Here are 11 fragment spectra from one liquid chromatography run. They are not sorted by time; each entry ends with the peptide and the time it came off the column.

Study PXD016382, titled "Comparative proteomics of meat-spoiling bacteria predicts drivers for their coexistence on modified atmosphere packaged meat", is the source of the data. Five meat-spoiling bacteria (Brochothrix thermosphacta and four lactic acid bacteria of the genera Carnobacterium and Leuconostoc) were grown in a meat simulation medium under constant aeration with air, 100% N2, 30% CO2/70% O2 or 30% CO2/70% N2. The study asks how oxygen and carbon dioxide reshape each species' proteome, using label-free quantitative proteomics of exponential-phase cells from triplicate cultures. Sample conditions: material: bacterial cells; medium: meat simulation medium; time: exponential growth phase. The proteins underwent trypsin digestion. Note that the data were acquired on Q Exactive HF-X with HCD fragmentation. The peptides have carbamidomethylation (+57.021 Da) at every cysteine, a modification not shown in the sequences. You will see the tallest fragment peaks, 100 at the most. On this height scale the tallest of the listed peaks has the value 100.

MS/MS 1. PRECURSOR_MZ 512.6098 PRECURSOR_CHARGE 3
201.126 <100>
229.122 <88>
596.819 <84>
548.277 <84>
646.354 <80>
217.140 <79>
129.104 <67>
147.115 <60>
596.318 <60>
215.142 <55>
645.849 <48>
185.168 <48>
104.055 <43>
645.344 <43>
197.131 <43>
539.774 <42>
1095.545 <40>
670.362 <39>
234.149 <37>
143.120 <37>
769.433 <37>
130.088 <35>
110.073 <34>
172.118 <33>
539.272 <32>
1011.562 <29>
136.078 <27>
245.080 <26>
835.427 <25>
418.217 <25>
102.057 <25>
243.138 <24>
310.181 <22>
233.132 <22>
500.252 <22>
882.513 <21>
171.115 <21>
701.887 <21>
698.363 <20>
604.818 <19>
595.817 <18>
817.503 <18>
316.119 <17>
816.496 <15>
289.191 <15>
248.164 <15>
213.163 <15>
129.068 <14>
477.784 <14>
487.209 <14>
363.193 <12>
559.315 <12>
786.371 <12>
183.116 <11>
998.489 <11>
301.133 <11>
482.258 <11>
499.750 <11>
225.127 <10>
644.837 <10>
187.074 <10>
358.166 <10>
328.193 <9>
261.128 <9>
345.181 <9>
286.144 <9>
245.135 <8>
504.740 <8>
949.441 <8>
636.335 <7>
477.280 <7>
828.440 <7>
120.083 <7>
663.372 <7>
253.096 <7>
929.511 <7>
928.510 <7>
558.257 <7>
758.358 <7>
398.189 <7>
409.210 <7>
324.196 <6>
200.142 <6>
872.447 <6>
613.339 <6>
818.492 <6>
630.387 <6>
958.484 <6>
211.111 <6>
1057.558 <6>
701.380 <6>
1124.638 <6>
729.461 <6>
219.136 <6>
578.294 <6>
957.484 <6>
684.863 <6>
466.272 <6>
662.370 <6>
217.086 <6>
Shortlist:
1. VEVLPYHTMGVYK: secure
Ions assigned:
mz,ion
102.057,immonium E
104.055,immonium M
110.073,immonium H
129.104,y1-H2O
130.088,y1-NH3
136.078,immonium Y
147.115,y1
201.126,a2
211.111,b2-H2O
225.127,y4-NH3²⁺
229.122,b2
310.181,y2
328.193,b3
398.189,int(PYH)
409.210,y7-H2O²⁺
418.217,y7²⁺
466.272,y4
499.750,y8²⁺
539.272,y9-H2O²⁺
539.774,y9-H2O²⁺ isotope
548.277,y9²⁺
595.817,y10-H2O²⁺
604.818,y10²⁺
645.344,y11-H2O²⁺
645.849,y11-H2O²⁺ isotope
698.363,y6
835.427,y7
998.489,y8
1095.545,y9
Recorded at 45.1 min

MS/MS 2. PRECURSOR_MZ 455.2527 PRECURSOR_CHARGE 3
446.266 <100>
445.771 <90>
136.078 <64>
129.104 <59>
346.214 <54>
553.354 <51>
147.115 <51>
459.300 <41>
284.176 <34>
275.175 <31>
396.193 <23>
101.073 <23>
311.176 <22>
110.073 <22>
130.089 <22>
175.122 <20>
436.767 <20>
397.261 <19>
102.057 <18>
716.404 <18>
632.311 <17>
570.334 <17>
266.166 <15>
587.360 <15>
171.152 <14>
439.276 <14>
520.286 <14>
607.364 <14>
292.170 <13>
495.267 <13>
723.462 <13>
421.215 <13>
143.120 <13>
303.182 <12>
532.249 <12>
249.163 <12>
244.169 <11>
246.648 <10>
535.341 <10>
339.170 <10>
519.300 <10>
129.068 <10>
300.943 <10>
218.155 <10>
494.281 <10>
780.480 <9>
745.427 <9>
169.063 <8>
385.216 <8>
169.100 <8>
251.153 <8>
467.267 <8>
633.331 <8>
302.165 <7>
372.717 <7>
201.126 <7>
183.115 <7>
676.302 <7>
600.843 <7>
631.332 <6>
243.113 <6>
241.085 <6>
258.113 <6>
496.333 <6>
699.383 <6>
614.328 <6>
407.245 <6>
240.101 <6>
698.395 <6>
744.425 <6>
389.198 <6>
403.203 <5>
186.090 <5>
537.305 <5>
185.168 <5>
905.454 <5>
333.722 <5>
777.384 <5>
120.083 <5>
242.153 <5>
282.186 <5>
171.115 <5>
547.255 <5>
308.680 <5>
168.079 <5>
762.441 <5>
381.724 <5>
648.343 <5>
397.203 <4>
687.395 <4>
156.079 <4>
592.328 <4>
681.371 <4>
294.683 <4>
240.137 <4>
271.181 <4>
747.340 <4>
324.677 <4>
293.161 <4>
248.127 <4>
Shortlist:
1. YKEVQEQLAGAK: secure
Ions assigned:
mz,ion
101.073,immonium Q
102.057,immonium E
129.104,y1-H2O
130.089,y1-NH3
136.078,immonium Y
147.115,y1
201.126,y2-NH3
218.155,y2
242.153,int(LAG)
275.175,y3
292.170,b2
324.677,b5²⁺
346.214,y4
389.198,b6²⁺
403.203,b3-H2O
421.215,b3
459.300,y5
520.286,b4
570.334,y6-NH3
587.360,y6
592.328,y11-NH3²⁺
600.843,y11²⁺
648.343,b5
698.395,y7-H2O
699.383,y7-NH3
716.404,y7
777.384,b6
905.454,b7
Probable co-eluting peptide: QGGLGVIHK, charge 2, m/z 454.77; its peaks: b2 186.090, b3 243.113, y2 284.176, y3 397.261, y4 496.333, y5 553.354, y7 723.462, b8 762.441, y8 780.480
Recorded at 30.6 min

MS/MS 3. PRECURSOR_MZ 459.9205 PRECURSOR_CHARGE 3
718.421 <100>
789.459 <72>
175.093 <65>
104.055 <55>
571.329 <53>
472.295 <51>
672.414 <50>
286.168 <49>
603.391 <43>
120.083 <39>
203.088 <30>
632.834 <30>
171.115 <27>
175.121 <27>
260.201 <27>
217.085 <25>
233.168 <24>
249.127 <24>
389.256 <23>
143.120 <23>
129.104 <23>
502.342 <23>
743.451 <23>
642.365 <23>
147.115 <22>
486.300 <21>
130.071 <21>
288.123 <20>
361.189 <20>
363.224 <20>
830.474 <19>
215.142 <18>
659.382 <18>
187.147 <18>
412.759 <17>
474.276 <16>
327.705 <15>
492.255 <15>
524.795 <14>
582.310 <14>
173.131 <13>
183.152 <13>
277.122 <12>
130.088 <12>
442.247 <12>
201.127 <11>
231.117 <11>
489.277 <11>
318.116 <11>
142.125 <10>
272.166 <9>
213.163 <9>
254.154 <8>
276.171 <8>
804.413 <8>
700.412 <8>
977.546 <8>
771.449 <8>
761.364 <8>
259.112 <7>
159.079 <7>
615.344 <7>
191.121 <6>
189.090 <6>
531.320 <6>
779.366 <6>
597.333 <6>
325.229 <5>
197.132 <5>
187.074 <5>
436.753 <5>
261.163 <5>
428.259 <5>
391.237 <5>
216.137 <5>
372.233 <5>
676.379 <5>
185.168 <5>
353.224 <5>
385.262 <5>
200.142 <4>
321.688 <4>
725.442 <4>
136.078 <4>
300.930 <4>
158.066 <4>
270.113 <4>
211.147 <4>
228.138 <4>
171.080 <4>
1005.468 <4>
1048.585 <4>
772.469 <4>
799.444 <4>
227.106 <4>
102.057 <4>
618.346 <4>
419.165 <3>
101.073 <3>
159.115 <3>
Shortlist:
1. ITDAFSKEPELK: secure
Ions assigned:
mz,ion
102.057,immonium E
120.083,immonium F
129.104,y1-H2O
130.088,y1-NH3
147.115,y1
187.147,a2
197.132,b2-H2O
215.142,b2
260.201,y2
486.300,y4
489.277,y8²⁺
524.795,y9²⁺
582.310,y10²⁺
597.333,y5-H2O
615.344,y5
632.834,y11²⁺
830.474,y7
977.546,y8
1048.585,y9
Probable co-eluting peptide: MADTLITR, charge 2, m/z 460.75; its peaks: y1 175.121, b2 203.088, y2 276.171, b3 318.116, y3 389.256, b4 419.165, y4 502.342, y5 603.391, y6 718.421, y7 789.459
Recorded at 38.9 min

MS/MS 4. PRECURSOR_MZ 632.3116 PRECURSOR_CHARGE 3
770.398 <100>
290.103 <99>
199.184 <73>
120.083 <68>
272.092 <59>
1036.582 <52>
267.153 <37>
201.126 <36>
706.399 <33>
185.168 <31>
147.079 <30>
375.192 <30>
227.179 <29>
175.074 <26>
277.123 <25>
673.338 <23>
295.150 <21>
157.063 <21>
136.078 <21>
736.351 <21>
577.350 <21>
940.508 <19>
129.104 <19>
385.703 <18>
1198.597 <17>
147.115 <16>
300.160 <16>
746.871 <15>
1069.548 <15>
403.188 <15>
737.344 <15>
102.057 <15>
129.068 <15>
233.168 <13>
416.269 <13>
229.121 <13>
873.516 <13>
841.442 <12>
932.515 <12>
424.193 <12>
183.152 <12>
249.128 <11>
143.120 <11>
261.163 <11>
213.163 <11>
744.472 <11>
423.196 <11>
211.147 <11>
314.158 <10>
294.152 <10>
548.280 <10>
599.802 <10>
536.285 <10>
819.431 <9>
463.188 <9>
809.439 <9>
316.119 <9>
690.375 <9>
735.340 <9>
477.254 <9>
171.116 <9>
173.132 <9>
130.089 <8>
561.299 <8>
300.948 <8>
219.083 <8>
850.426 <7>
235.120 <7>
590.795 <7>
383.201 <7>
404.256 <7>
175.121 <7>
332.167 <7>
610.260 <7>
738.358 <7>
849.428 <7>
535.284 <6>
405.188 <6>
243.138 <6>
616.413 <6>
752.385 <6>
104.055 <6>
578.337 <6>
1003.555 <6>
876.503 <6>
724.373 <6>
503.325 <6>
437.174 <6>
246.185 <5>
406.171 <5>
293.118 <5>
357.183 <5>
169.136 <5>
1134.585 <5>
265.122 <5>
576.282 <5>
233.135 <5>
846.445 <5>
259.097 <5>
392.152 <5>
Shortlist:
1. SSDIFFEEGIPHIEM(+15.99)K: secure
Ions assigned:
mz,ion
102.057,immonium E
104.055,immonium M
120.083,immonium F
129.104,y1-H2O
130.089,y1-NH3
143.120,int(GI-CO)
147.079,a2
147.115,y1
157.063,b2-H2O
171.116,int(GI)
175.074,b2
183.152,int(IP-CO)
201.126,int(DI-CO)
211.147,int(IP)
229.121,int(DI)
233.168,int(IF-CO)
243.138,int(IE)
259.097,int(EE)
261.163,int(IF)
267.153,int(FF-CO)
272.092,b3-H2O
277.123,y2-NH3
290.103,b3
294.152,y2
295.150,int(FF)
300.160,int(EGI)
316.119,int(EEG)
375.192,a4
385.703,y6²⁺
403.188,b4
405.188,y3-H2O
406.171,y3-NH3
423.196,y3
424.193,int(FFE)
463.188,int(FEEG)
477.254,int(PHIE)
535.284,y9²⁺
536.285,y4
590.795,y10-H2O²⁺
599.802,y10²⁺
673.338,y5
706.399,y6-CH4SO
738.358,y12-NH3²⁺
746.871,y12²⁺
752.385,y6-H2O
770.398,y6
876.503,y8-CH4SO
940.508,y8
1069.548,y9
1198.597,y10
Probable co-eluting peptide: IIYEQIVSGLK, charge 2, m/z 631.88; its peaks: b2 227.179, y4 404.256, y5 503.325, y6 616.413, y7 744.472, y8 873.516, b9 1003.555, y9 1036.582
Recorded at 53.5 min

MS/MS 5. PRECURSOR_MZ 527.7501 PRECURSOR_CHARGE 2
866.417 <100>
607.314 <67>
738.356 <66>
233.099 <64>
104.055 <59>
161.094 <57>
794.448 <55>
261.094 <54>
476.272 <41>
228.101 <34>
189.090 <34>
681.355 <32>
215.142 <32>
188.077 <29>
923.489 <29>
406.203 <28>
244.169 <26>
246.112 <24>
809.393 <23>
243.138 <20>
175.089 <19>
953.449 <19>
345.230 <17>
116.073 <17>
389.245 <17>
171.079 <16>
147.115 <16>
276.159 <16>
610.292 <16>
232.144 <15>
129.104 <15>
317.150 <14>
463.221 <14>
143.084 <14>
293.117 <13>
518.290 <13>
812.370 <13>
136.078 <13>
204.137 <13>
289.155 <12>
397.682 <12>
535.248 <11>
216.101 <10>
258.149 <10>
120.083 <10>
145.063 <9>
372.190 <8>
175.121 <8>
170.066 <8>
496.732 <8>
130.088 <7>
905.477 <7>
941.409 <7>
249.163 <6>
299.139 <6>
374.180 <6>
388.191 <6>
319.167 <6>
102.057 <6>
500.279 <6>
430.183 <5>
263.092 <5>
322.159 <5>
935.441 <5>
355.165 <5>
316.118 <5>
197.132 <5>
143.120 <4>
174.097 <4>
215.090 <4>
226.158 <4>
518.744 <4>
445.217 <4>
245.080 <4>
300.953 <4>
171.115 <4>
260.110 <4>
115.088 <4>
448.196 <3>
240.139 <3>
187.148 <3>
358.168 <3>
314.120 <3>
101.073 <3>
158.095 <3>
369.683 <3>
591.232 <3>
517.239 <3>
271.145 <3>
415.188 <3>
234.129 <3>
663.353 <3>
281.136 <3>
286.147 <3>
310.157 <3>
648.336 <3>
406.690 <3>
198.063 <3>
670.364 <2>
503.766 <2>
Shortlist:
1. TSGAMMMLGR: probable
Ions assigned:
mz,ion
104.055,immonium M
143.120,int(LG-CO)
145.063,int(SG)
158.095,y1-NH3
161.094,a2
171.079,b2-H2O
171.115,int(LG)
175.121,y1
189.090,b2
216.101,int(SGA)
228.101,b3-H2O
232.144,y2
246.112,b3
260.110,int(GAM)
263.092,int(MM)
289.155,a4
299.139,b4-H2O
317.150,b4
345.230,y3
369.683,y6²⁺
430.183,b5-H2O
448.196,b5
476.272,y4
518.744,prec-H2O²⁺
607.314,y5
738.356,y6
809.393,y7
866.417,y8
935.441,y9-H2O
953.449,y9
Recorded at 45.1 min

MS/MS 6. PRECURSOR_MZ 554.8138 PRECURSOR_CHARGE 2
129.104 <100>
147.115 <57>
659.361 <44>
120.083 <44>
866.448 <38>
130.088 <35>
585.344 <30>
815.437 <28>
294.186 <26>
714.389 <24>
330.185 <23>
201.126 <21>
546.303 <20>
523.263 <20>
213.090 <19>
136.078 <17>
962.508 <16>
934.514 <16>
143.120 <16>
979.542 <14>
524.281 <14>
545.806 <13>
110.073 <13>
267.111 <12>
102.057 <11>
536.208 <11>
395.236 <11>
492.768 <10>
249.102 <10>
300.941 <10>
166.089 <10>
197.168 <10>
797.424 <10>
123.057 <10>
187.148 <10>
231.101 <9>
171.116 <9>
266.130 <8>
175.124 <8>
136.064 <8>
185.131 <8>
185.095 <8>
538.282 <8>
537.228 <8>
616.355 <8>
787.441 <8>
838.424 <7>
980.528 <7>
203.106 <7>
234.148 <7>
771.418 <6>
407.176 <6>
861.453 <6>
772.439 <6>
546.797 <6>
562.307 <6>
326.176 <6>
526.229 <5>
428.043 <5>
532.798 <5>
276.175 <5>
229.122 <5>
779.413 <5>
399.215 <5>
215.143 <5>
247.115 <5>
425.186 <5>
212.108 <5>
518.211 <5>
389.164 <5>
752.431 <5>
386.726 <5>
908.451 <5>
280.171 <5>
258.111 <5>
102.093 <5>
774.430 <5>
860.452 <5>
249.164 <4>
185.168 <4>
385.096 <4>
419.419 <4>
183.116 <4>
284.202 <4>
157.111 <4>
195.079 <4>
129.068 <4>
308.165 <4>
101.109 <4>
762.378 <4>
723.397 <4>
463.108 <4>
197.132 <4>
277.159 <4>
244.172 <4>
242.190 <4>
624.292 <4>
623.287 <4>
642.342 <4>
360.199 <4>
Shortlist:
1. RVLTDETFK: secure
Ions assigned:
mz,ion
101.109,immonium K
102.057,immonium E
120.083,immonium F
129.104,y1-H2O
130.088,y1-NH3
147.115,y1
276.175,y2-H2O
277.159,y2-NH3
294.186,y2
395.236,y3
399.215,b7-H2O²⁺
524.281,y4
545.806,prec-H2O²⁺
546.303,prec-NH3²⁺
585.344,b5
714.389,b6
787.441,a7
797.424,b7-H2O
815.437,b7
934.514,a8
962.508,b8
Probable co-eluting peptide: KISYGVGVER, charge 2, m/z 554.32; its peaks: y1 175.124, b2 242.190, y6 616.355, y7 779.413, y8 866.448, y9 979.542
Recorded at 33.6 min

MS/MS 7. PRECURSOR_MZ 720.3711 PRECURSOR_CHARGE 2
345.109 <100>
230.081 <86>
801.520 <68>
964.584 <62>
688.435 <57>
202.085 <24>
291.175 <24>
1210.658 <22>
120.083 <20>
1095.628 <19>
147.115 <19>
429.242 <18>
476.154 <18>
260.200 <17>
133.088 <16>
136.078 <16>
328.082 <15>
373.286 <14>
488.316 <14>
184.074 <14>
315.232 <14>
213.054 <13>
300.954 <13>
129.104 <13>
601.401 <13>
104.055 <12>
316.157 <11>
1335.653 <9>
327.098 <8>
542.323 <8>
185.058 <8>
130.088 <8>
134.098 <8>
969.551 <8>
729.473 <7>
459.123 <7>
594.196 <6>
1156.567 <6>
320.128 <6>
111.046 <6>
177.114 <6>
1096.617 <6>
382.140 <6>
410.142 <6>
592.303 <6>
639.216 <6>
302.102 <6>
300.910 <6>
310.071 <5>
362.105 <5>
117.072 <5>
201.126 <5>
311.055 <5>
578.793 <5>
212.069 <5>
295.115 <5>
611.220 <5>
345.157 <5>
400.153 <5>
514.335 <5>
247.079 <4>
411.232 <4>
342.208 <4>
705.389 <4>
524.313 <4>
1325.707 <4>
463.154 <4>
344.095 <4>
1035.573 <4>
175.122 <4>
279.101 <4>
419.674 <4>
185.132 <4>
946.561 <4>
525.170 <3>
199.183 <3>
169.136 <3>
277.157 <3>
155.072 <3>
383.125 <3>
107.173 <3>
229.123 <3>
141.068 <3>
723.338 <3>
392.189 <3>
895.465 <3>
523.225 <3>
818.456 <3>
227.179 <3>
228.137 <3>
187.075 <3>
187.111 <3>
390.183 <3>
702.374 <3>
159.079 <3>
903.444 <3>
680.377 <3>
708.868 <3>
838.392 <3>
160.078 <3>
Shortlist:
1. NDDMYLSLDILK: secure
Ions assigned:
mz,ion
104.055,immonium M
129.104,y1-H2O
130.088,y1-NH3
136.078,immonium Y
147.115,y1
199.183,int(IL-CO)
201.126,int(LS)
202.085,a2
212.069,b2-H2O
213.054,b2-NH3
227.179,int(IL)
229.123,int(LD)
230.081,b2
247.079,int(DM)
260.200,y2
277.157,int(YL)
295.115,int(MY)
316.157,int(SLD)
327.098,b3-H2O
328.082,b3-NH3
342.208,int(LDI)
345.109,b3
362.105,int(DDM)
373.286,y3
410.142,int(DMY)
429.242,int(LSLD)
459.123,b4-NH3
476.154,b4
488.316,y4
525.170,int(DDMY)
601.401,y5
611.220,a5
639.216,b5
688.435,y6
801.520,y7
964.584,y8
1095.628,y9
1210.658,y10
Recorded at 60.1 min

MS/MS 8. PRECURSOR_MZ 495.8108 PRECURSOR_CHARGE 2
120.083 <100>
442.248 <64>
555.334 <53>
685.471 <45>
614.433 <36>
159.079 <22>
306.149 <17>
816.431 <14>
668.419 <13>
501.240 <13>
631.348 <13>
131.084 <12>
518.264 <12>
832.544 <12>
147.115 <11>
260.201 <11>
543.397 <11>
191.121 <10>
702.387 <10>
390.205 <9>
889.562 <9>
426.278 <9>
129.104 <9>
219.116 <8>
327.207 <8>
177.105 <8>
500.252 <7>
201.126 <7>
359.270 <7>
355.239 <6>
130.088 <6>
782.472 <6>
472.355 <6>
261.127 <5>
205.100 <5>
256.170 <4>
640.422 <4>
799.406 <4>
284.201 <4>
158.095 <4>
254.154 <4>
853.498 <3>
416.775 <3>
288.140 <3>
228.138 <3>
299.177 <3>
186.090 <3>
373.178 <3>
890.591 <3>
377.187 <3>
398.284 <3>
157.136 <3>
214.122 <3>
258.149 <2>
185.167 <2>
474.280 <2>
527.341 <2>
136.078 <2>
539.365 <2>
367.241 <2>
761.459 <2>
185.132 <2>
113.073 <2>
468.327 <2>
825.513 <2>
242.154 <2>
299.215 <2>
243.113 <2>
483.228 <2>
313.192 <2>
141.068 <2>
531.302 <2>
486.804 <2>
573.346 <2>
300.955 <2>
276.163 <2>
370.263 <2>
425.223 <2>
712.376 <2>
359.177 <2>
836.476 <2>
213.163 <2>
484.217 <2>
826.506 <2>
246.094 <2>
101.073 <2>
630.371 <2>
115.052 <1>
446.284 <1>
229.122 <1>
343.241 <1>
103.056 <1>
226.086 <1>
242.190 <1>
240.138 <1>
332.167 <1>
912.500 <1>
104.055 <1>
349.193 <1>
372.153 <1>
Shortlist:
1. TGFAAALVLK: secure
Ions assigned:
mz,ion
120.083,immonium F
129.104,y1-H2O
130.088,y1-NH3
131.084,a2
141.068,b2-H2O
147.115,y1
157.136,int(AL-CO)
159.079,b2
177.105,int(GF-CO)
185.132,int(AL)
185.167,int(LV-CO)
191.121,int(FA-CO)
205.100,int(GF)
213.163,int(LV)
214.122,int(AAA)
219.116,int(FA)
242.190,y2-H2O
256.170,int(AAL)
260.201,y2
284.201,int(ALV)
288.140,b3-H2O
306.149,b3
327.207,int(AAAL)
343.241,y7²⁺
349.193,a4
355.239,int(AALV)
359.177,b4-H2O
359.270,y3
377.187,b4
416.775,y8²⁺
472.355,y4
486.804,prec-H2O²⁺
543.397,y5
614.433,y6
685.471,y7
832.544,y8
889.562,y9
Probable co-eluting peptide: RGLDILNALQNEK, charge 3, m/z 495.29; its peaks: y3 390.205, b4 442.248, y4 518.264, b5 555.334, y5 631.348, b6 668.419, y6 702.387, y7 816.431, b8 853.498
Recorded at 53.3 min

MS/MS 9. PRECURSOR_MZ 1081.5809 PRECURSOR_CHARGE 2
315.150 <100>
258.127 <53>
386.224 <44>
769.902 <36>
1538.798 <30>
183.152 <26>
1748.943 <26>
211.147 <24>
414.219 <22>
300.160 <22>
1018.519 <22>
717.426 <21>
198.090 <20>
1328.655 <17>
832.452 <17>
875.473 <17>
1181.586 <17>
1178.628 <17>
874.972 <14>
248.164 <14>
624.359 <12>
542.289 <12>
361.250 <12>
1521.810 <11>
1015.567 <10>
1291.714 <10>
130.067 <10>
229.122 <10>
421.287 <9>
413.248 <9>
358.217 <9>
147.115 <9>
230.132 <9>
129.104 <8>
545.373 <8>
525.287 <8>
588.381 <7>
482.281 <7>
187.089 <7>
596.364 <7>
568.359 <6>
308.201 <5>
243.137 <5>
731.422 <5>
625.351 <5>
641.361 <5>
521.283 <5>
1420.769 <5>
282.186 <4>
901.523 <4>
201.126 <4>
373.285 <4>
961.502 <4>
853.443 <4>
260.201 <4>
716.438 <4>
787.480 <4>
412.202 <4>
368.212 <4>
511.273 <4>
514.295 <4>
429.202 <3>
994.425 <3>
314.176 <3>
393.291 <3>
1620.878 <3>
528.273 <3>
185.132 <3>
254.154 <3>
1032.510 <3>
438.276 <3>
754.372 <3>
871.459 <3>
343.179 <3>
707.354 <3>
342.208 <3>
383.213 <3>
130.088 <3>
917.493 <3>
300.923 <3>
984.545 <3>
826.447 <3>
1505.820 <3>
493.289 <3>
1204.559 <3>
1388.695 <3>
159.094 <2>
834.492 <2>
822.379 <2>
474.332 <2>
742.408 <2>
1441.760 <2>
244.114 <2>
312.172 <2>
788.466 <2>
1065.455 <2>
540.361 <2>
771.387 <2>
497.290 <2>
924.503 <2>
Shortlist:
1. DLALEVTELYNNAQSQLIK: probable
Ions assigned:
mz,ion
129.104,y1-H2O
130.088,y1-NH3
147.115,y1
201.126,a2
229.122,b2
260.201,y2
300.160,b3
373.285,y3
413.248,b4
514.295,a5
542.289,b5
588.381,y5
641.361,b6
716.438,y6
742.408,b7
787.480,y7
853.443,b8-H2O
871.459,b8
875.473,y15²⁺
901.523,y8
984.545,b9
1015.567,y9
1178.628,y10
1291.714,y11
1420.769,y12
1521.810,y13
1620.878,y14
Recorded at 66.6 min

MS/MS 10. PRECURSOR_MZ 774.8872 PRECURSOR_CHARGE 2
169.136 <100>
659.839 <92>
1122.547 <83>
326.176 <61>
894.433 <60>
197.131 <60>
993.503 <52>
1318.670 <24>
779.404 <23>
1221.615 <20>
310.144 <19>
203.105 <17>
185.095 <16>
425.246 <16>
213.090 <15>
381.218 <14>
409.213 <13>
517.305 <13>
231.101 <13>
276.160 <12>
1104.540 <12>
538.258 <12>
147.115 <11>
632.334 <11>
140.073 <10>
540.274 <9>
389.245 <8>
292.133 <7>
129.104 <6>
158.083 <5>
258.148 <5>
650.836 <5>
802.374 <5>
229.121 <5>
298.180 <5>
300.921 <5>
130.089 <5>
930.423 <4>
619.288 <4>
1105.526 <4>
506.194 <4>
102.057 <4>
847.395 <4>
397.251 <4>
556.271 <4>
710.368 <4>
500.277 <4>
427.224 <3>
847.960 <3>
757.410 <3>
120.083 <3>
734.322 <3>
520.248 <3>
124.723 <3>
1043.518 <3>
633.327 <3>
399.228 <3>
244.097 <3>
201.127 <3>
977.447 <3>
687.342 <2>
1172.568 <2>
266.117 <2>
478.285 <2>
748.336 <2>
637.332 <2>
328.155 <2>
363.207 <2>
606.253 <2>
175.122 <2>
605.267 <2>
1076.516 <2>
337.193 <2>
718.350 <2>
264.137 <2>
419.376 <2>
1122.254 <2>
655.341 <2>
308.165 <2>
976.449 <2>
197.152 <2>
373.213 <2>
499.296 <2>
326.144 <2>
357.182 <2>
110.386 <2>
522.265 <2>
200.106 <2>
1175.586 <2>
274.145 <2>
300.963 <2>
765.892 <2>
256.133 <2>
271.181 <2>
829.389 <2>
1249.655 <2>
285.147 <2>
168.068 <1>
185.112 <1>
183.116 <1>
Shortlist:
1. ETPVEVDFDQIEK: secure
Ions assigned:
mz,ion
102.057,a1
120.083,immonium F
129.104,y1-H2O
130.089,y1-NH3
147.115,y1
169.136,int(PV-CO)
197.131,int(PV)
201.127,int(VE-CO)
203.105,a2
213.090,b2-H2O
229.121,int(VE)
231.101,b2
244.097,int(DQ)
258.148,y2-H2O
276.160,y2
298.180,int(TPV)
308.165,int(PVE-H2O)
310.144,b3-H2O
326.176,int(PVE)
328.155,b3
357.182,int(DQI)
389.245,y3
399.228,a4
409.213,b4-H2O
425.246,int(PVEV)
427.224,b4
499.296,y4-H2O
500.277,y4-NH3
506.194,int(DFDQ)
517.305,y4
538.258,b5-H2O
540.274,int(PVEVD)
556.271,b5
632.334,y5
637.332,b6-H2O
650.836,y11-H2O²⁺
655.341,b6
659.839,y11²⁺
687.342,int(PVEVDF)
710.368,y12²⁺
779.404,y6
894.433,y7
993.503,y8
1104.540,y9-H2O
1105.526,y9-NH3
1122.547,y9
1221.615,y10
1318.670,y11
Recorded at 50.8 min

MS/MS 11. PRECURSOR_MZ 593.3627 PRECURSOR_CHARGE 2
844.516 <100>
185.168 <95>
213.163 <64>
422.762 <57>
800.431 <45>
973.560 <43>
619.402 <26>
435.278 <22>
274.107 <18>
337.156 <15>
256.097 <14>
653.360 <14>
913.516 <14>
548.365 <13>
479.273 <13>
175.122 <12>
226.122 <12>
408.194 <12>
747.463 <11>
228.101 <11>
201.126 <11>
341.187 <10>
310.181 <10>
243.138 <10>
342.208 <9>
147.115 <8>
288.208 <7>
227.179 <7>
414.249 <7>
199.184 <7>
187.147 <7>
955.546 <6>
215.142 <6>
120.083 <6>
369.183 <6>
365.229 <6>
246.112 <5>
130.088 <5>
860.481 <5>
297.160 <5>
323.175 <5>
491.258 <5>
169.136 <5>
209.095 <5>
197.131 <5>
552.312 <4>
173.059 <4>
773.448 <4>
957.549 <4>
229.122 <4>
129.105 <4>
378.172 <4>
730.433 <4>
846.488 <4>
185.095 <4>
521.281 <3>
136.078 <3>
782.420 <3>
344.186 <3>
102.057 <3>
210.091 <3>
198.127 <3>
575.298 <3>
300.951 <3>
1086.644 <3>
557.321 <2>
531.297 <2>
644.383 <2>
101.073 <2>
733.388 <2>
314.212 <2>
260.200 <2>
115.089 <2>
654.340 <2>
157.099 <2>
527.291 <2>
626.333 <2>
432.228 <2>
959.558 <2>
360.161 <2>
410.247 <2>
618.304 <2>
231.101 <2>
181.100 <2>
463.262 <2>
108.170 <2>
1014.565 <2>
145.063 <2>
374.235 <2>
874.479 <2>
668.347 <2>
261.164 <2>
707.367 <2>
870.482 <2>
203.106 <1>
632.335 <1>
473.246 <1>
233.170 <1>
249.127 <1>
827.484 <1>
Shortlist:
1. VIEPQALFIR: secure
Ions assigned:
mz,ion
101.073,immonium Q
102.057,immonium E
120.083,immonium F
175.122,y1
185.168,a2
198.127,int(PQ-CO)
213.163,b2
215.142,int(IE-CO)
226.122,int(PQ)
233.170,int(LF-CO)
243.138,int(IE)
261.164,int(LF)
288.208,y2
297.160,int(PQA)
314.212,a3
342.208,b3
374.235,y6²⁺
410.247,int(PQAL)
414.249,y7-NH3²⁺
422.762,y7²⁺
435.278,y3
548.365,y4
557.321,int(PQALF)
619.402,y5
730.433,y6-NH3
747.463,y6
827.484,y7-NH3
844.516,y7
955.546,y8-H2O
973.560,y8
1086.644,y9
Probable co-eluting peptide: DGTIFTELYK, charge 2, m/z 593.81; its peaks: y1 147.115, b2 173.059, b3 274.107, y2 310.181, y4 552.312, y5 653.360, y6 800.431, y7 913.516, y8 1014.565
Recorded at 55.5 min